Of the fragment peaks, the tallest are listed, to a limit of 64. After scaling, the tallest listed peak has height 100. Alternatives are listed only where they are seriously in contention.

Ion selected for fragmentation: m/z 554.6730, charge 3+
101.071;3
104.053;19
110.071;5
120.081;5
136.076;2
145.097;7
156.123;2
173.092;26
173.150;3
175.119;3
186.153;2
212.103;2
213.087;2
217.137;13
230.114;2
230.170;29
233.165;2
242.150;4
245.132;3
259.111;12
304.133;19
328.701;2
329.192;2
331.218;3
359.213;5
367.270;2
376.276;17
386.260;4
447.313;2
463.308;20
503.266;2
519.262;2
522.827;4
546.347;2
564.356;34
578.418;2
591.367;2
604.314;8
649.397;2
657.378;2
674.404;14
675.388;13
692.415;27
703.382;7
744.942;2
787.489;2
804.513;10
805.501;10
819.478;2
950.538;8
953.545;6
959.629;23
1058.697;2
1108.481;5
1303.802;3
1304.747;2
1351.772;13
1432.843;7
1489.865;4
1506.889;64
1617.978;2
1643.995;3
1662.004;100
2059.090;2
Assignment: [+229.1629]-EGSTVPEK[+229.1629]K[+229.1629]
Confidence: 85%
Modified residues: a TMT 6/10/11-plex tag on the N-terminus, a TMT 6/10/11-plex tag on K8 and a TMT 6/10/11-plex tag on K9
Chemical formula: C65[13C]12H131N14[15N]3O22
Calculated mass: 1660.9968 Da
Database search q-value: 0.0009
Observed mass: 1660.997 Da
Order taken from the database: G2-S3, P6-E7
Matched peaks:
- 376.276: y1
- 367.270: y2^2
- 959.629: y4
- 1058.697: y5
- 1303.802: y8
- 359.213: b1
- 503.266: b3
- 604.314: b4
- 703.382: b5
- 331.218: a1
- 675.388: a5
- 1662.004: precursor
- 230.170: tag ion

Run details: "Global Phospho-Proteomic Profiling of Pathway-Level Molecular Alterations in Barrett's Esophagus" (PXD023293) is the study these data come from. Biological source: Homo sapiens. The sample: material: esophageal biopsy; multiplexed: Barrett's esophagus, paired adjacent normal and non-Barrett's control biopsies. The sample was digested using trypsin. Acquisition instrument: Q Exactive HF-X. Note that fragments of known charge are reported as if singly charged.